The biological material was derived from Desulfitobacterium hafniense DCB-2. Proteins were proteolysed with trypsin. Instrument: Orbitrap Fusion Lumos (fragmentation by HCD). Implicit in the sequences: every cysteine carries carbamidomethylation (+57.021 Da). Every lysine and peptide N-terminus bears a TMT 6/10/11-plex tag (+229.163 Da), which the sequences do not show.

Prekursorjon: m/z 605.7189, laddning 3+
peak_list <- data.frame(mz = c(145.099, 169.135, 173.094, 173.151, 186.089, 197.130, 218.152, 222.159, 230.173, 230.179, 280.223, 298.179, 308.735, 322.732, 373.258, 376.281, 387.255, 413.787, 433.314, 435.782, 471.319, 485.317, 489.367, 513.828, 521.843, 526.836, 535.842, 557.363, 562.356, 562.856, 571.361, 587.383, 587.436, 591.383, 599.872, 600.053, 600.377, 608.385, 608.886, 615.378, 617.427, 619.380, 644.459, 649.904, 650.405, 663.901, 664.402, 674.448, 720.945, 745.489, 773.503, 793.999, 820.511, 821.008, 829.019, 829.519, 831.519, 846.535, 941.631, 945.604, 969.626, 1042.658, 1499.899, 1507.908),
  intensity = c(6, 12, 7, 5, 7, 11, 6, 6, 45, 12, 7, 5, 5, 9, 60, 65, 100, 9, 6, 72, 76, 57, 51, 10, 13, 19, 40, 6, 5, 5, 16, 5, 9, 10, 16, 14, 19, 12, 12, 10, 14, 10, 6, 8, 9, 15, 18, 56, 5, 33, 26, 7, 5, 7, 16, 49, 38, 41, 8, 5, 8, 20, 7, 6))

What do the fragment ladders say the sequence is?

With m/z 605.7189 and charge 3+, the precursor has a neutral mass of 1814.135 Da.

y series | from C-terminus | start H2O + H+ (19.018):
y1 376.281: +357.263 = K(+229.16)
y2 489.367: +113.086 = L/I
y3 617.427: +128.060 = Q
y4 674.448: +57.021 = G
y5 745.489: +71.041 = A
y6 846.535: +101.046 = T
y7 945.604: +99.069 = V
y8 1042.658: +97.054 = P
Subtracting the last y ion from MH+: 772.48 = a gap, perhaps K(+229.16) + W, after taking off the terminal +229.16

b series read N-terminus first; origin at a proton (1.007):
b1 587.436: +586.429 = K(+229.16) with the terminal +229.16
b2 644.459: +57.023 = G
b3 773.503: +129.044 = E
b5 969.626: +196.123 = a gap, perhaps P + V

Assigned peptide KGEPVTAGQLK, theoretical mass 1814.123 Da. Note that the steps do not separate L from I.

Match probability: 99%
Assignments: 145.099 TA-CO internal; 169.135 PV-CO internal; 173.094 TA internal; 186.089 GQ internal; 197.130 PV internal; 230.173 tag ion; 298.179 PVT internal; 322.732 b2++; 376.281 y1; 387.255 b3++; 435.782 b4++; 485.317 b5++; 489.367 y2; 526.836 b6-H2O++; 535.842 b6++; 562.356 b7-H2O++; 562.856 b7-H2O++ M+1; 571.361 b7++; 587.436 b1; 599.872 b8++; 600.053 prec-NH3+++; 600.377 b8++ M+1; 617.427 y3; 644.459 b2; 663.901 b9++; 664.402 b9++ M+1; 674.448 y4; 745.489 y5; 773.503 b3; 846.535 y6; 941.631 a5; 945.604 y7; 969.626 b5; 1042.658 y8